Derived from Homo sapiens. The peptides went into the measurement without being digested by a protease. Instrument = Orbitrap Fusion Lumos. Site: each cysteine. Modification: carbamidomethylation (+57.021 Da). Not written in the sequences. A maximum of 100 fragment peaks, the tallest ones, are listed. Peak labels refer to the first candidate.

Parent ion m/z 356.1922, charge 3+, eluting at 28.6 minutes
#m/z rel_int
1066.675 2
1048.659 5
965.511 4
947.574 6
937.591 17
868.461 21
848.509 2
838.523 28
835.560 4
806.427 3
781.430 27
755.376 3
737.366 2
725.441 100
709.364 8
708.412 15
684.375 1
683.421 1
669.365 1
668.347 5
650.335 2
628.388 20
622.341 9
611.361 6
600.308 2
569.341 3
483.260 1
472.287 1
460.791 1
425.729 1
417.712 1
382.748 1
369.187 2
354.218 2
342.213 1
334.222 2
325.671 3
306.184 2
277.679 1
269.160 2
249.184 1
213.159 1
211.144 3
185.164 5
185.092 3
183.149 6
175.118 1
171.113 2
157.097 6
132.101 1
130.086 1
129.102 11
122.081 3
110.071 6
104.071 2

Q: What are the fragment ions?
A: [(132.101, "y1"), (269.160, "y2"), (684.375, "y6"), (781.430, "y7"), (868.461, "y8"), (965.511, "y9"), (483.260, "y9^2"), (425.729, "y8-H2O^2"), (171.113, "a2"), (110.071, "immonium H")]

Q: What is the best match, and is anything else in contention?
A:
1. TPSPARSTHL	0.99
Apparently also in the isolation window: KVIPPIRSR [z=3] - y1 175.118, y5 628.388, y6 725.441, y7 838.523, y8 937.591